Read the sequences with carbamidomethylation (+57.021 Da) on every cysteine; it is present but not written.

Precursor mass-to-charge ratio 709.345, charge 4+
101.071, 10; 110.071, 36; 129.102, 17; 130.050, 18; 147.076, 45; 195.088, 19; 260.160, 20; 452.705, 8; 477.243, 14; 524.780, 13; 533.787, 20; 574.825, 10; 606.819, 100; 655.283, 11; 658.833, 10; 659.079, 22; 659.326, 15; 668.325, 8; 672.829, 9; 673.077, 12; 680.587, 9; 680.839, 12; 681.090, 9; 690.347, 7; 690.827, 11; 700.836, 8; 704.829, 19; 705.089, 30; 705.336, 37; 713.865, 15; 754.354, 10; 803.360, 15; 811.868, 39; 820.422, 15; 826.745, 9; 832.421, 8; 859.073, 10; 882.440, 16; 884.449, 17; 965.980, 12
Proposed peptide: NSHQN(deam)KGHYQNVVDVREEHSSKLQ
How sure: 40%
Alternatives: N(deam)SHQNKGHYQNVVDVREEHSSKLQ, 25%; NSHQ(deam)NKGHYQNVVDVREEHSSKLQ, 25%
From protein: Semenogelin-2 (SEMG2, Q02383)
Protein's organism: Homo sapiens
What each peak is (first sequence):
101.071, 10 <imm. Q>; 110.071, 36 <imm. H>; 129.102, 17 <?>; 130.050, 18 <y1-17>; 147.076, 45 <y1>; 195.088, 19 <internal-GH>; 260.160, 20 <y2>; 452.705, 8 <b8^2>; 477.243, 14 <?>; 524.780, 13 <?>; 533.787, 20 <?>; 574.825, 10 <?>; 606.819, 100 <y10^2>; 655.283, 11 <b11^2>; 658.833, 10 <?>; 659.079, 22 <y22^4>; 659.326, 15 <y22^4 M+1>; 668.325, 8 <?>; 672.829, 9 <?>; 673.077, 12 <?>; 680.587, 9 <?>; 680.839, 12 <?>; 681.090, 9 <?>; 690.347, 7 <?>; 690.827, 11 <?>; 700.836, 8 <?>; 704.829, 19 <?>; 705.089, 30 <parent-17^4>; 705.336, 37 <parent-17^4 M+1>; 713.865, 15 <y12^2>; 754.354, 10 <b13^2>; 803.360, 15 <b14-17^2>; 811.868, 39 <b14^2>; 820.422, 15 <y14^2>; 826.745, 9 <?>; 832.421, 8 <?>; 859.073, 10 <b22^3>; 882.440, 16 <?>; 884.449, 17 <y15^2>; 965.980, 12 <y16^2>

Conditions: In terms of species, the sample is from Homo sapiens. Recorded for this sample: material: ejaculated spermatozoa. Method used for fragmentation: HCD.